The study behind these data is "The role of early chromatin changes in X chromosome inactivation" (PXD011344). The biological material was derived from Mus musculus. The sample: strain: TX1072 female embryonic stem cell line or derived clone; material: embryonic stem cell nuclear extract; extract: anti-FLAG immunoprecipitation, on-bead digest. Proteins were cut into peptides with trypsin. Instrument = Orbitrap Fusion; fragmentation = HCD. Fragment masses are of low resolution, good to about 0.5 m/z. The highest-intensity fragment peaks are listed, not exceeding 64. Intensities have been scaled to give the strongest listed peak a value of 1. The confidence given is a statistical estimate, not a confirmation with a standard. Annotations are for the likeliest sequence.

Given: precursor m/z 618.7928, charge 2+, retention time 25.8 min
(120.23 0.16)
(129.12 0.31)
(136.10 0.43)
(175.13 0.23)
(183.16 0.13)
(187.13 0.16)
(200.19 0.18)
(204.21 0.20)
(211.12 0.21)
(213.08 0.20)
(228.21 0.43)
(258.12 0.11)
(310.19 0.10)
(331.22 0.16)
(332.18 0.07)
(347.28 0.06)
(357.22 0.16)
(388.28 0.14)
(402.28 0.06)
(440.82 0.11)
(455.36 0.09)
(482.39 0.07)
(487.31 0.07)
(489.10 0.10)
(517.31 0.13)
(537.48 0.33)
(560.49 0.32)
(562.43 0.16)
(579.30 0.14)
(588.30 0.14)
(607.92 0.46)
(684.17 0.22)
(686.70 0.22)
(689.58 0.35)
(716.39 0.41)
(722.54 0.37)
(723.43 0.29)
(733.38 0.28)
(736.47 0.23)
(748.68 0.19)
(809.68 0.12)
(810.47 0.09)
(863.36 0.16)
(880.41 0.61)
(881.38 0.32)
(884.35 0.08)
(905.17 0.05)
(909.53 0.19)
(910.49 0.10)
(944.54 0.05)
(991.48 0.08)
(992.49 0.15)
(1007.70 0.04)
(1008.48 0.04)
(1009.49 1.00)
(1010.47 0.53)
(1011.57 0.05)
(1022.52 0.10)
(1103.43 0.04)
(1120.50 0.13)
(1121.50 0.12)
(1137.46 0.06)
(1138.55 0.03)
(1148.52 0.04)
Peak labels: y1+ at 175.13 | y3+ at 402.28 | y5++ at 310.19 | y6+ at 733.38 | y7+ at 880.41 | y7++ at 440.82 | y8+ at 1009.49 | y9+ at 1137.46 | b2+ at 228.21 | b3+ at 357.22 | y6-NH3+ at 716.39 | y8-H2O+ at 991.48 | y8-NH3+ at 992.49 | y9-NH3+ at 1120.50 | b2-NH3+ at 211.12 | a2+ at 200.19 | immonium F at 120.23 | y7+ M+1 at 881.38 | y8+ M+1 at 1010.47 | y9+ M+1 at 1138.55
Candidates, best first:
#1 VQEFNNCLNR 0.99
Modified residues: none
Chemical formula: C51H81N17O17S
Calculated monoisotopic mass: 1235.5717 Da
Matched intensity: 42%
Bond coverage: 7 of 9
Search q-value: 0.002
Protein: Inactive tyrosine-protein kinase PEAK1 (Peak1, Q69Z38)
Stretches of unproven order: N6-C7, L8-N9